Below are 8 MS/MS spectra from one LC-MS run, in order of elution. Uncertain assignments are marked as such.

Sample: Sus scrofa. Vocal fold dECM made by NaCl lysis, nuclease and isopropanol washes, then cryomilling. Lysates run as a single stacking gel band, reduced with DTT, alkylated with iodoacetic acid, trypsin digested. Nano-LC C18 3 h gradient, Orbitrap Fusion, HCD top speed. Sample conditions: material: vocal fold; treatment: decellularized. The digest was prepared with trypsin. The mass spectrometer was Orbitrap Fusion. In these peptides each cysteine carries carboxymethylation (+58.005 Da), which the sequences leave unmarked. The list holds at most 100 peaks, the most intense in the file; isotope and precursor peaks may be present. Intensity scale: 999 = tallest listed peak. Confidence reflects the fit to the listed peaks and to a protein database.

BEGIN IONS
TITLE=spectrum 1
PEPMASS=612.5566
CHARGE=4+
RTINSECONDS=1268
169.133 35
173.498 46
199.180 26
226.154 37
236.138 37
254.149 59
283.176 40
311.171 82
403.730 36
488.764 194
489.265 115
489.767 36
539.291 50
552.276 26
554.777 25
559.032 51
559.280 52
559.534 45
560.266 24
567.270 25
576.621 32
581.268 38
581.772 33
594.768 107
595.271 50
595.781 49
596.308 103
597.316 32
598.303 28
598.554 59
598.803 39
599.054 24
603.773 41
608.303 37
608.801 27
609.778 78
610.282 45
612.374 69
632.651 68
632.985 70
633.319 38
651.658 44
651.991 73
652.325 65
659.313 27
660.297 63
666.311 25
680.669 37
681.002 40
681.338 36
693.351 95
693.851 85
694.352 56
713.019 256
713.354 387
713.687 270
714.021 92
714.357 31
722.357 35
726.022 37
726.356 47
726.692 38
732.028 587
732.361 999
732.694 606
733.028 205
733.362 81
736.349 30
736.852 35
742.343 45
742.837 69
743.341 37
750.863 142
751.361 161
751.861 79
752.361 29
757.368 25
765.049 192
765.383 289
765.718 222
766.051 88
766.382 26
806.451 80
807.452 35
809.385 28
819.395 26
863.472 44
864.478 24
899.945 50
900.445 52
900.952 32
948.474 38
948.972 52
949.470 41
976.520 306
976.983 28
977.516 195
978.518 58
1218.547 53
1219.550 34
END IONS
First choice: GPVGPSGPP[+15.9949]GKDGASGHP[+15.9949]GPIGPP[+15.9949]GPR
Probability: 65%
Assignments: 732.361 (y24^3+i) | 732.694 (y24^3+2i) | 732.028 (y24^3) | 713.354 (y23^3+i) | 976.520 (y10) | 765.383 (y25^3+i) | 713.687 (y23^3+2i) | 713.019 (y23^3) | 765.718 (y25^3+2i) | 733.028 (y24^3+3i) | 977.516 (y10+i) | 488.764 (y10^2) | 765.049 (y25^3) | 751.361 (y16^2+i) | 750.863 (y16^2) | 489.265 (y10^2+i) | 596.308 (y6) | 693.351 (y15^2) | 714.021 (y23^3+3i) | 766.051 (y25^3+3i) | 693.851 (y15^2+i) | 311.171 (b4) | 806.451 (y8) | 751.861 (y16^2+2i) | 651.991 (y21^3+i) | 632.985 (y20^3+i) | 632.651 (y20^3) | 652.325 (y21^3+2i) | 254.149 (b3) | 598.554 (y26^4+i) | 978.518 (y10+2i) | 694.352 (y15^2+2i) | 900.445 (y19^2+i) | 948.972 (y20^2+i) | 899.945 (y19^2) | 539.291 (y5) | 726.356 (b25^3+i) | 742.343 (y16-NH3^2) | 863.472 (y9) | 651.658 (y21^3) | 949.470 (y20^2+2i) | 283.176 (a4) | 681.002 (y22^3+i) | 598.803 (y26^4+2i) | 726.692 (b25^3+2i) | 948.474 (y20^2) | 633.319 (y20^3+2i) | 726.022 (b25^3) | 226.154 (a3) | 236.138 (b3-H2O) | 680.669 (y22^3) | 608.303 (precursor-NH3^4) | 681.338 (y22^3+2i) | 489.767 (y10^2+2i) | 403.730 (y8^2) | 736.852 (b17^2+i) | 807.452 (y8+i) | 900.952 (y19^2+2i) | 597.316 (y6+i) | 736.349 (b17^2) | 752.361 (y16^2+3i) | 976.983 (y21^2) | 598.303 (y26^4) | 659.313 (b16-NH3^2) | 552.276 (b7) | 819.395 (b10) | 864.478 (y9+i) | 599.054 (y26^4+3i)

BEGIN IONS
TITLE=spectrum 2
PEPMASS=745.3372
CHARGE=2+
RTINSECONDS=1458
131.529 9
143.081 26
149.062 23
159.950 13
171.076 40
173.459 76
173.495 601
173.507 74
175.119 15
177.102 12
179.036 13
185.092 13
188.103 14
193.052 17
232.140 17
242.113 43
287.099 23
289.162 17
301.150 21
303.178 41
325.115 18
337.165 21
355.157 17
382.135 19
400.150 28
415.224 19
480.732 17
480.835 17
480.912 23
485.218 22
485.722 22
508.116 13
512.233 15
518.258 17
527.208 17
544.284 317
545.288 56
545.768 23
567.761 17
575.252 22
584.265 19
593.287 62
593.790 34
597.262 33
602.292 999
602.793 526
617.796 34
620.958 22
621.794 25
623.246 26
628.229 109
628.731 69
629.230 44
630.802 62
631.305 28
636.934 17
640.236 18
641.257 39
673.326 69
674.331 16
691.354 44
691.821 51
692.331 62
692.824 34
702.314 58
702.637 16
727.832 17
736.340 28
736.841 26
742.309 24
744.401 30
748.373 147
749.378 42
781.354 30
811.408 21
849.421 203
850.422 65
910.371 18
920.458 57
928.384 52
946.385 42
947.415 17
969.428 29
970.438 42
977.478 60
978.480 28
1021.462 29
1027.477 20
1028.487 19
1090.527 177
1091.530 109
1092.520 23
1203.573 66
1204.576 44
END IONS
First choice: GDGGP[+15.9949]P[+15.9949]GATGFP[+15.9949]GAAGR
Probability: 75%
Assignments: 602.292 (y13^2) | 602.793 (y13^2+i) | 544.284 (y6) | 849.421 (y9) | 1090.527 (y12) | 748.373 (y8) | 1091.530 (y12+i) | 1203.573 (y13) | 850.422 (y9+i) | 593.287 (y13-H2O^2) | 630.802 (y14^2) | 977.478 (y11) | 920.458 (y10) | 545.288 (y6+i) | 928.384 (b11-H2O) | 691.354 (y7) | 1204.576 (y13+i) | 242.113 (int. P[+15.9949]GA) | 749.378 (y8+i) | 946.385 (b11) | 303.178 (y3) | 171.076 (int. GP[+15.9949]) | 641.257 (b8) | 593.790 (y13-H2O^2+i) | 631.305 (y14^2+i) | 978.480 (y11+i) | 736.340 (precursor-H2O^2) | 400.150 (b5) | 736.841 (precursor-H2O^2+i) | 623.246 (b8-H2O) | 143.081 (int. AA) | 621.794 (y14-H2O^2) | 287.099 (b4) | 545.768 (y12^2) | 382.135 (b5-H2O) | 232.140 (y2) | 480.732 (y11-NH3^2) | 175.119 (y1)

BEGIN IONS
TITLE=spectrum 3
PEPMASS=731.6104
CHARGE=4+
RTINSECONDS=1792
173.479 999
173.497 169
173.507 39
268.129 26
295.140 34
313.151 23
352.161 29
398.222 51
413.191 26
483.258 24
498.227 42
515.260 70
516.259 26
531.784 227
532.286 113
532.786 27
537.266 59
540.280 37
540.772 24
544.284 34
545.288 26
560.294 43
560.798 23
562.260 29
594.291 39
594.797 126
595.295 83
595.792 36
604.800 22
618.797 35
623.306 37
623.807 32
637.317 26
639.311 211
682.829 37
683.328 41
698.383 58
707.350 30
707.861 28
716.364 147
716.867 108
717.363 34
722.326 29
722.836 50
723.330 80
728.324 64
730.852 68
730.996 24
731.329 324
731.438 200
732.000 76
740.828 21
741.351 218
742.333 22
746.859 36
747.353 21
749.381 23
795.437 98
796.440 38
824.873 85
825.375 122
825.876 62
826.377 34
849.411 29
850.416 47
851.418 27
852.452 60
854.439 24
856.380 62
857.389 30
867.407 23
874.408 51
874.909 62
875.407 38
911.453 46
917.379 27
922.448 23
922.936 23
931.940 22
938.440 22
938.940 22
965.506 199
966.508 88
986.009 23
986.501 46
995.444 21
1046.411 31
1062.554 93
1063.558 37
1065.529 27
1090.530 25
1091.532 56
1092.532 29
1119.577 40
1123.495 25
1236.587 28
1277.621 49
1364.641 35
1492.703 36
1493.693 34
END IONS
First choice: GAP[+15.9949]GEKGEGGPP[+15.9949]GIAGQPGGTGPP[+15.9949]GPP[+15.9949]GPQGVK
Probability: 30%
Assignments: 531.784 (y11^2) | 965.506 (y10) | 716.364 (y16^2) | 532.286 (y11^2+i) | 716.867 (y16^2+i) | 795.437 (y8) | 1062.554 (y11) | 966.508 (y10+i) | 856.380 (b10) | 852.452 (y9) | 698.383 (y7) | 1091.532 (y25^2) | 398.222 (y8^2) | 560.294 (y12^2) | 683.328 (b16^2+i) | 1119.577 (y12) | 796.440 (y8+i) | 540.280 (int. P[+15.9949]GIAGQ) | 1063.558 (y11+i) | 682.829 (b16^2) | 746.859 (b17^2) | 1492.703 (b17) | 618.797 (b14^2) | 1364.641 (b16) | 717.363 (y16^2+2i) | 857.389 (b10+i) | 707.350 (y16-H2O^2) | 562.260 (b13^2) | 1236.587 (b14) | 707.861 (y16-NH3^2) | 532.786 (y11^2+2i) | 268.129 (int. GPP[+15.9949]) | 1123.495 (b13) | 483.258 (y10^2) | 986.009 (y22^2) | 922.448 (b22-H2O^2) | 560.798 (y12^2+i) | 313.151 (int. PGGT) | 922.936 (b22-NH3^2) | 742.333 (b8)

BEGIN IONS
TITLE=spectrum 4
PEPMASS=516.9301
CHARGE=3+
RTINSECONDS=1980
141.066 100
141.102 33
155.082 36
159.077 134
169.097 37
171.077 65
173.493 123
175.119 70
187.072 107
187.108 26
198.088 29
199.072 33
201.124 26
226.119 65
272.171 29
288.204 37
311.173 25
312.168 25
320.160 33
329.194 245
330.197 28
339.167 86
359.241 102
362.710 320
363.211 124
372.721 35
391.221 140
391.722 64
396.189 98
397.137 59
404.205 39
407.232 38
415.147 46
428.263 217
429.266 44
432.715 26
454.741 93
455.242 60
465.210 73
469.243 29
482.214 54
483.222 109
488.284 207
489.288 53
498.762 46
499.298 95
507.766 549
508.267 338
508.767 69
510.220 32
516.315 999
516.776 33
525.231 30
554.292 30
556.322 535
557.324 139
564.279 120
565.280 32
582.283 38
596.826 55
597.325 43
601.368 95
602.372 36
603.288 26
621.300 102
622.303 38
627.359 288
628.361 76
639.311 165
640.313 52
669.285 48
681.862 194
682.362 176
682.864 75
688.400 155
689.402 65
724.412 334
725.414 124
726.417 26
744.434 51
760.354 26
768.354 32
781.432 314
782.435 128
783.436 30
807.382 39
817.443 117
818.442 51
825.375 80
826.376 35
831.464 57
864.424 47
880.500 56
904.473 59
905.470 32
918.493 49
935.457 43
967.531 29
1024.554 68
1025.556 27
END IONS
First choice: GEP[+15.9949]GPAGSVGPAGAVGPR
Probability: 90%
Formula: C65H105N21O23
Calculated monoisotopic mass: 1547.7692 Da
Assignments: 556.322 (y6) | 724.412 (y8) | 362.710 (y8^2) | 781.432 (y9) | 627.359 (y7) | 329.194 (y3) | 428.263 (y4) | 681.862 (y16^2) | 682.362 (y16^2+i) | 391.221 (y9^2) | 557.324 (y6+i) | 159.077 (a2) | 782.435 (y9+i) | 363.211 (y8^2+i) | 725.414 (y8+i) | 483.222 (int. P[+15.9949]GPAGS) | 187.072 (b2) | 396.189 (int. P[+15.9949]GPAG) | 499.298 (y5) | 339.167 (int. P[+15.9949]GPA) | 825.375 (b10) | 628.361 (y7+i) | 682.864 (y16^2+2i) | 175.119 (y1) | 1024.554 (y12) | 171.077 (int. P[+15.9949]G) | 226.119 (int. GPA) | 391.722 (y9^2+i) | 880.500 (y10) | 596.826 (y14^2) | 669.285 (b8) | 429.266 (y4+i) | 597.325 (y14^2+i) | 169.097 (int. PA) | 155.082 (int. GP) | 826.376 (b10+i) | 141.102 (int. PA-CO) | 768.354 (b9) | 783.436 (y9+2i) | 525.231 (b6) | 469.243 (int. PAGSVG) | 272.171 (y2) | 967.531 (y11) | 330.197 (y3+i) | 1025.556 (y12+i) | 187.108 (int. SV) | 726.417 (y8+2i) | 312.168 (y3-NH3)

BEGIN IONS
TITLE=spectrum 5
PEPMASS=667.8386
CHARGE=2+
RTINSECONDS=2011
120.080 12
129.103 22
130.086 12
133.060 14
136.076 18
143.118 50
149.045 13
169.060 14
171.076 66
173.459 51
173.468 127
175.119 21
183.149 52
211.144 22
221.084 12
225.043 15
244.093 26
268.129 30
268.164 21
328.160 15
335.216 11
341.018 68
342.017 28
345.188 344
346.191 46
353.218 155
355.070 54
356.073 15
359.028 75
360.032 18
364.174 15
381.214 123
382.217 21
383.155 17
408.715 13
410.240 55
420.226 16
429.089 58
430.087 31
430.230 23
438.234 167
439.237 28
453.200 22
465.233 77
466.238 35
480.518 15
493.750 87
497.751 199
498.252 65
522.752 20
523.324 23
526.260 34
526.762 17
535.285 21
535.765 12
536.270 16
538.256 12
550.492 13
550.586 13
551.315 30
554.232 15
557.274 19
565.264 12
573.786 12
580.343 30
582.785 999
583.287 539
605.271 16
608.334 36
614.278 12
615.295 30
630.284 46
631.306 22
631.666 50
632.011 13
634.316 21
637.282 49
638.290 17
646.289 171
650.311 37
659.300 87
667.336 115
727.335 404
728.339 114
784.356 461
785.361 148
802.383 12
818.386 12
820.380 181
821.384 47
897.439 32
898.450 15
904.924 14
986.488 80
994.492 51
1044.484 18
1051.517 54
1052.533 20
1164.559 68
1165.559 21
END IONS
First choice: GLP[+15.9949]GPIGPP[+15.9949]GDP[+15.9949]GR
Probability: 75%
Assignments: 582.785 (y12^2) | 583.287 (y12^2+i) | 784.356 (y8) | 727.335 (y7) | 345.188 (y3) | 497.751 (y10^2) | 438.234 (b5) | 785.361 (y8+i) | 381.214 (int. LP[+15.9949]GP) | 728.339 (y7+i) | 1164.559 (y12) | 171.076 (int. P[+15.9949]G) | 498.252 (y10^2+i) | 410.240 (a5) | 1051.517 (y11) | 183.149 (int. PI-CO) | 994.492 (y10) | 143.118 (a2) | 346.191 (y3+i) | 630.284 (y6) | 608.334 (b7) | 526.260 (y11^2) | 897.439 (y9) | 551.315 (b6) | 268.129 (int. P[+15.9949]GP) | 580.343 (a7) | 439.237 (b5+i) | 523.324 (a6) | 211.144 (int. PI) | 1165.559 (y12+i) | 535.285 (int. P[+15.9949]GPIGP) | 175.119 (y1) | 268.164 (int. GPI) | 382.217 (int. LP[+15.9949]GP+i) | 526.762 (y11^2+i) | 383.155 (int. PP[+15.9949]GD) | 420.226 (b5-H2O) | 364.174 (y7^2) | 898.450 (y9+i) | 328.160 (y3-NH3) | 573.786 (y12-H2O^2)

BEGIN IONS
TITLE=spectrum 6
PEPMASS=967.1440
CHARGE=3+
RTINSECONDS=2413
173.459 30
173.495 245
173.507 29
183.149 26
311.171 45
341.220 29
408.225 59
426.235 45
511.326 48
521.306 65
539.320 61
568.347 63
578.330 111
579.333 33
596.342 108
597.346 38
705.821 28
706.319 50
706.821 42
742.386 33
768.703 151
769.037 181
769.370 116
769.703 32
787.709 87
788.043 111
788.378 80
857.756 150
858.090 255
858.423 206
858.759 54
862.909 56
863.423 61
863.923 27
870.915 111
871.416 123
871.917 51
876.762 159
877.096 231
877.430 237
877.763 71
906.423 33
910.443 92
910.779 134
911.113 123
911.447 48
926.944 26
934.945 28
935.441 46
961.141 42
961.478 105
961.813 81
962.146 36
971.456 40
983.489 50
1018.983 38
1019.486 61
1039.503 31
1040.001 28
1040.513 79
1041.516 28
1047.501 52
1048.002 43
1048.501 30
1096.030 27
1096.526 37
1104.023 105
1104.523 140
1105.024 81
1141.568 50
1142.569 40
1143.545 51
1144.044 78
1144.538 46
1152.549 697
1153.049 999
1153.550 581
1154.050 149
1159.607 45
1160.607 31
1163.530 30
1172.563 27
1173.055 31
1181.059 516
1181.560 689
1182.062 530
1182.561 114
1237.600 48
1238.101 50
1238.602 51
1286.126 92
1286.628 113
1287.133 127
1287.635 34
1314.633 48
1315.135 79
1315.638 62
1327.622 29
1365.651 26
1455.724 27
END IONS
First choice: GLTGPIGPP[+15.9949]GPAGAP[+15.9949]GDKGETGPSGP[+15.9949]AGPTGAR
Probability: 70%
Assignments: 1153.049 (y26^2+i) | 1152.549 (y26^2) | 1181.560 (y27^2+i) | 1153.550 (y26^2+2i) | 1182.062 (y27^2+2i) | 1181.059 (y27^2) | 877.430 (y30^3+2i) | 877.096 (y30^3+i) | 876.762 (y30^3) | 1154.050 (y26^2+3i) | 1104.523 (y25^2+i) | 910.779 (y31^3+i) | 1287.133 (y29^2+2i) | 911.113 (y31^3+2i) | 871.416 (y19^2+i) | 1182.561 (y27^2+3i) | 1286.628 (y29^2+i) | 870.915 (y19^2) | 578.330 (b7-H2O) | 596.342 (b7) | 1104.023 (y25^2) | 961.478 (precursor-NH3^3) | 910.443 (y31^3) | 1286.126 (y29^2) | 961.813 (precursor-NH3^3+i) | 1105.024 (y25^2+2i) | 1315.135 (y30^2+i) | 1040.513 (y12) | 1144.044 (y26-H2O^2+i) | 877.763 (y30^3+3i) | 521.306 (b6-H2O) | 568.347 (a7) | 1315.638 (y30^2+2i) | 1019.486 (y23^2+i) | 539.320 (b6) | 408.225 (b5-H2O) | 1047.501 (y24^2) | 871.917 (y19^2+2i) | 1143.545 (y26-H2O^2) | 1238.602 (y28^2+2i) | 1141.568 (y13) | 1238.101 (y28^2+i) | 983.489 (y11) | 1314.633 (y30^2) | 511.326 (a6) | 911.447 (y31^3+3i) | 1237.600 (y28^2) | 935.441 (y21^2+i) | 1144.538 (y26-H2O^2+2i) | 311.171 (b4-H2O) | 1159.607 (b14) | 426.235 (b5) | 1048.002 (y24^2+i) | 961.141 (precursor-H2O^3) | 1142.569 (y13+i) | 1018.983 (y23^2) | 597.346 (b7+i) | 962.146 (precursor-NH3^3+2i) | 1287.635 (y29^2+3i) | 579.333 (b7-H2O+i) | 906.423 (y20^2) | 742.386 (y8) | 1160.607 (b14+i) | 1048.501 (y24^2+2i) | 1327.622 (y15) | 934.945 (y21^2) | 1041.516 (y12+i) | 1455.724 (y16)

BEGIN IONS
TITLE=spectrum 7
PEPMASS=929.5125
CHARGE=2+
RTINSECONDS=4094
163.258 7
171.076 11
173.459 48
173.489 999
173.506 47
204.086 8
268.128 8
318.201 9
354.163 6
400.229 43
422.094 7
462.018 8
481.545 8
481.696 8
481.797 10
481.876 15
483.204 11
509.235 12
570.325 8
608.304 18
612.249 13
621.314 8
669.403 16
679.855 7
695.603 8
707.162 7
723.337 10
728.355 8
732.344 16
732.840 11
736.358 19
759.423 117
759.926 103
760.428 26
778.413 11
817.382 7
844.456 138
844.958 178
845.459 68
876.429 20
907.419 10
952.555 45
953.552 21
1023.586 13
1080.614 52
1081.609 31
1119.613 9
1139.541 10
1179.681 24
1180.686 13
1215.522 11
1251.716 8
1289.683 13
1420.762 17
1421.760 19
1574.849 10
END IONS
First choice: GLP[+15.9949]GPP[+15.9949]GAVGAP[+15.9949]GIVGIPQR
Probability: 70%
Next best: GLP[+15.9949]GP[+15.9949]PGAVGAP[+15.9949]GIVGIPQR (5%)
Same sequence; the site is what is uncertain.
Assignments for the leading candidate: 844.958 (y18^2+i) | 844.456 (y18^2) | 759.423 (y16^2) | 759.926 (y16^2+i) | 845.459 (y18^2+2i) | 1080.614 (y11) | 952.555 (y9) | 400.229 (y3) | 1081.609 (y11+i) | 760.428 (y16^2+2i) | 1179.681 (y12) | 953.552 (y9+i) | 608.304 (b7) | 669.403 (y6) | 1023.586 (y10) | 1180.686 (y12+i) | 509.235 (int. P[+15.9949]GPP[+15.9949]GA) | 778.413 (b9) | 1574.849 (y17) | 268.128 (int. P[+15.9949]GP)

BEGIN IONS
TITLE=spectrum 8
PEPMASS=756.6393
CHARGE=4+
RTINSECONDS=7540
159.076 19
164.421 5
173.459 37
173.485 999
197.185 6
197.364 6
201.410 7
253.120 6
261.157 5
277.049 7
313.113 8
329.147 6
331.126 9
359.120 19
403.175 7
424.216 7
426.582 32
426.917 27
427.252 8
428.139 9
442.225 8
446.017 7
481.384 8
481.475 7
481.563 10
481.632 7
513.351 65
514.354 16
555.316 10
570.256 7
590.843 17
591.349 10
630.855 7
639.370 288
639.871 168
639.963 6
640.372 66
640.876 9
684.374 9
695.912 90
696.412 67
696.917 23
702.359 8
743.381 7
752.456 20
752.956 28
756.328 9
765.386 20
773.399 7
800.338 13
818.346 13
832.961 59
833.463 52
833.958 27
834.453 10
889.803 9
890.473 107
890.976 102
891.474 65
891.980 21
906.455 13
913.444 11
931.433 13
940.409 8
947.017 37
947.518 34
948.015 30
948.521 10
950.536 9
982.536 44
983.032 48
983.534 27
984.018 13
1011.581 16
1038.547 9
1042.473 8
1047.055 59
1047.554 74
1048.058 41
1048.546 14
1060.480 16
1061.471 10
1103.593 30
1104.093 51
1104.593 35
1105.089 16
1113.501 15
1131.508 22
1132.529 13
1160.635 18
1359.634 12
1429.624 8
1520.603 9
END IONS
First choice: DGN[+0.9840]ASGTTLLEALDCILPPTRPTDKPLR
Probability: 80%
Assignments: 639.370 (y11^2) | 639.871 (y11^2+i) | 890.473 (y15^2) | 890.976 (y15^2+i) | 695.912 (y12^2) | 1047.554 (y18^2+i) | 696.412 (y12^2+i) | 640.372 (y11^2+2i) | 513.351 (y4) | 891.474 (y15^2+2i) | 1047.055 (y18^2) | 832.961 (y14^2) | 833.463 (y14^2+i) | 1104.093 (y19^2+i) | 983.032 (y17^2+i) | 982.536 (y17^2) | 1048.058 (y18^2+2i) | 947.017 (y16^2) | 1104.593 (y19^2+2i) | 947.518 (y16^2+i) | 426.582 (y11^3) | 1103.593 (y19^2) | 948.015 (y16^2+2i) | 752.956 (y13^2+i) | 833.958 (y14^2+2i) | 426.917 (y11^3+i) | 983.534 (y17^2+2i) | 696.917 (y12^2+2i) | 1131.508 (b12) | 891.980 (y15^2+3i) | 752.456 (y13^2) | 159.076 (int. AS) | 359.120 (b4) | 590.843 (y10^2) | 514.354 (y4+i) | 1105.089 (y19^2+3i) | 1060.480 (b11) | 1113.501 (b12-H2O) | 800.338 (b9-H2O) | 818.346 (b9) | 931.433 (b10) | 1359.634 (b14) | 591.349 (y10^2+i) | 948.521 (y16^2+3i) | 834.453 (y14^2+3i) | 331.126 (a4) | 640.876 (y11^2+3i) | 1038.547 (y18-NH3^2) | 428.139 (b5-H2O) | 1042.473 (b11-H2O) | 427.252 (int. LLEA) | 630.855 (y11-NH3^2) | 277.049 (int. DC)